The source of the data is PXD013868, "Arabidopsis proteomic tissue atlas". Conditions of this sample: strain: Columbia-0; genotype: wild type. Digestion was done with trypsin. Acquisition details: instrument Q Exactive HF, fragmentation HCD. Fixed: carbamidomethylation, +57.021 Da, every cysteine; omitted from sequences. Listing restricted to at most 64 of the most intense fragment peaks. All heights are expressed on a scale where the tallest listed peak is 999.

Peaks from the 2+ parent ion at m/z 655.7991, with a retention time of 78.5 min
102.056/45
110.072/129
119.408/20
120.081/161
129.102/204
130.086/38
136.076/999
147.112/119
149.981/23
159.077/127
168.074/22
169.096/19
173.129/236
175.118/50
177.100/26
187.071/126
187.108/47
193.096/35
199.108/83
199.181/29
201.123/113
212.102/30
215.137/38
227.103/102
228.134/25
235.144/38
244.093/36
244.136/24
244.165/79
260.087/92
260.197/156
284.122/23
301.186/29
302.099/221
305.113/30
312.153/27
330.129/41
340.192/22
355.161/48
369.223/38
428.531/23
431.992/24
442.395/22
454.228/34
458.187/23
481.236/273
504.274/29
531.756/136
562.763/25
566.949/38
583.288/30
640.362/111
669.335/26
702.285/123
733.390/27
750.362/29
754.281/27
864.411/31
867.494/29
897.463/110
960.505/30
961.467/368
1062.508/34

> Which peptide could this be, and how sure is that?
DAYPNVM[+15.9949]EDLK
Confidence: firm, 99%

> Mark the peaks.
102.056 E immonium | 129.102 y1-H2O | 130.086 y1-NH3 | 136.076 Y immonium | 147.112 y1 | 159.077 a2 | 187.071 b2 | 212.102 internal PN | 260.197 y2 | 481.236 y8^2 | 562.763 y9^2 | 750.362 y6 | 864.411 y7 | 897.463 y8-CH4SO | 961.467 y8

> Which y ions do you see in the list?
y1, y2, y6, y7, y8 and y9.

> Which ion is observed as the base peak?
Ion: Y immonium. m/z: 136.076. Corresponds to the immonium ion of tyrosine.

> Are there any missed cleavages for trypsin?
No.

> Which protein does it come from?
Transcription initiation factor IIE subunit beta (At4g20330, A0A178UVI2), residues 160 to 170 (shared; other genes: 3).